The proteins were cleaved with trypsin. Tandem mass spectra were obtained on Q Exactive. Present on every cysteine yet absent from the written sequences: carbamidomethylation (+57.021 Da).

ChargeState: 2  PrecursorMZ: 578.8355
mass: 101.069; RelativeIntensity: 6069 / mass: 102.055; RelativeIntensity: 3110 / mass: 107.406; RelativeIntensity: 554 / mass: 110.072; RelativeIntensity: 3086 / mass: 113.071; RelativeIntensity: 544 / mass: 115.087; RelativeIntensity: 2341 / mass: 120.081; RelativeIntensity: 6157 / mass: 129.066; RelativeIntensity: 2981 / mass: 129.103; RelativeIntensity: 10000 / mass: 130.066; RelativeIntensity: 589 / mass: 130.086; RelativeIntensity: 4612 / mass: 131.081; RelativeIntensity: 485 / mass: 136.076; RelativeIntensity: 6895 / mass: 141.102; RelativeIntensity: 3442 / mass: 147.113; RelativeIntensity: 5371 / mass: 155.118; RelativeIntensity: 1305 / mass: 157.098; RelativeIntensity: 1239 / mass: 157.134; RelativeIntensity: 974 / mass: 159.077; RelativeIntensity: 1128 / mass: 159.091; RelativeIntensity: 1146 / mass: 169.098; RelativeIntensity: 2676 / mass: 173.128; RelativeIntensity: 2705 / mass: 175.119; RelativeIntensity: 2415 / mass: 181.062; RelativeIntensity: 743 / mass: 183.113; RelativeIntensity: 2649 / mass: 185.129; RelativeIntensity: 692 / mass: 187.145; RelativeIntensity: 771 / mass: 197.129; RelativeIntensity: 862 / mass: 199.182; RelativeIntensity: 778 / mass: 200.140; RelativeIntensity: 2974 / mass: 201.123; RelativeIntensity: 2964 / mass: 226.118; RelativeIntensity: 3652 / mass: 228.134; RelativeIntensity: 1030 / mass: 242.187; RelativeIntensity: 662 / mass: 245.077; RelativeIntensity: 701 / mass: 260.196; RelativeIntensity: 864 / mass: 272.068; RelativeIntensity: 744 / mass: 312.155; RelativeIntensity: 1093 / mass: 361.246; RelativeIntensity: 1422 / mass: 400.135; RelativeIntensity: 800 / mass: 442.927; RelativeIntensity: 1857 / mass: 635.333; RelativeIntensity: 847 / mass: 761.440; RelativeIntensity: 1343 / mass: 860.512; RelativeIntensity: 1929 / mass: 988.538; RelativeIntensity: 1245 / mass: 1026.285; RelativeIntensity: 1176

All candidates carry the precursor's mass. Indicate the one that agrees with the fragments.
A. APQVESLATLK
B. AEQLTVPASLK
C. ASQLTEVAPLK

A fits best.

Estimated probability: 99%
Identified fragments: 129.103 (y_1-H2O) | 147.113 (y_1) | 130.086 (y_1-NH3) | 141.102 (a_2) | 102.055 (E immonium) | 169.098 (b_2) | 860.512 (y_8) | 361.246 (y_3) | 761.440 (y_7) | 260.196 (y_2) | 242.187 (y_2-H2O)